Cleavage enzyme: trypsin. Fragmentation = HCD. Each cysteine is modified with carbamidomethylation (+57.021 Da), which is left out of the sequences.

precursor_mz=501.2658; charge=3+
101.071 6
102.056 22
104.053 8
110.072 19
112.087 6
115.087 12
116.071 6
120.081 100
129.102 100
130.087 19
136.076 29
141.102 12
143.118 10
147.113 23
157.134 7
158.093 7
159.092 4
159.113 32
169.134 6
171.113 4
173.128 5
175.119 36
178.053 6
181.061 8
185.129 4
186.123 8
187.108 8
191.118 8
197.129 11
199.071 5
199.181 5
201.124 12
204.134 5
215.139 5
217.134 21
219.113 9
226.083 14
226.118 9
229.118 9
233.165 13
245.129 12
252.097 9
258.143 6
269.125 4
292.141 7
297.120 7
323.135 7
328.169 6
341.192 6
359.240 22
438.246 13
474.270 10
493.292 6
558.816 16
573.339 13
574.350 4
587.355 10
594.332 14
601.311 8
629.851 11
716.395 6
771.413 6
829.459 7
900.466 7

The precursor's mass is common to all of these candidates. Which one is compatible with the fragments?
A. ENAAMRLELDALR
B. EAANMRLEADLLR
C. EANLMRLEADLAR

Answer: A
Counting the matched b and y ions gives 9 for A, 5 for B and 4 for C.

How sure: 99%
Peak labels:
102.056  a1
104.053  imm(M)
112.087  imm(R-NH3)
158.093  y1-NH3
175.119  y1
226.083  b2-H2O
297.120  b3-H2O
359.240  y3
474.270  y4
493.292  y8²⁺
558.816  y9²⁺
587.355  y5
594.332  y10²⁺
629.851  y11²⁺
716.395  y6